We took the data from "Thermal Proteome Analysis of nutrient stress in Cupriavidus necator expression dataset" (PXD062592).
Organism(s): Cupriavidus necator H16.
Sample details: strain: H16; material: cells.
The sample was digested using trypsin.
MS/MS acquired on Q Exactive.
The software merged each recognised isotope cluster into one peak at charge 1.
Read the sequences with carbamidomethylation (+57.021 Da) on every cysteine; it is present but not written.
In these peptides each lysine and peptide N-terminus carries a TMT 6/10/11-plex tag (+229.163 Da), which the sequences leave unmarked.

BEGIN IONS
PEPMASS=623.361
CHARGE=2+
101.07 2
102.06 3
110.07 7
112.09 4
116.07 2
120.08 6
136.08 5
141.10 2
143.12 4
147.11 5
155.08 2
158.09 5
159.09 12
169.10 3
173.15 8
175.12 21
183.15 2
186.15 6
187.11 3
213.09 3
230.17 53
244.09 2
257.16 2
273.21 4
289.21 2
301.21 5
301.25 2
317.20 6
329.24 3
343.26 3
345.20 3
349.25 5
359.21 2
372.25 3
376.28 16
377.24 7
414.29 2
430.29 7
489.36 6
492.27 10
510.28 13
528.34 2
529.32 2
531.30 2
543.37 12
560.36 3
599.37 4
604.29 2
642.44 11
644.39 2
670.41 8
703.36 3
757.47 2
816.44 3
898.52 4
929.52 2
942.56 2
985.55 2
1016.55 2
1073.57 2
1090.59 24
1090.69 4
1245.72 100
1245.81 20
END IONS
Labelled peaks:
- 175.12: y1 +R
- 604.29: y4 +WNE
- 703.36: y5 +V
- 816.44: y6 +I
- 929.52: y7 +L
- 317.20: b1 +S
- 430.29: b2 +L
- 543.37: b3 +I
- 642.44: b4 +V
- 942.56: b6 +WN
- 158.09: y1-NH3
- 289.21: a1
- 1245.72: prec
- 102.06: imm(E)
- 112.09: imm(R-NH3)
- 159.09: imm(W)
- 230.17: cleaved tag
ID: SLIVWNER
Confidence: confident
Chemical formula: C54[13C]4H93N14[15N]O15
Bonds covered: 6 of 7
Observed mass: 1244.707 Da
Order not fixed by the main ion series: W5-N6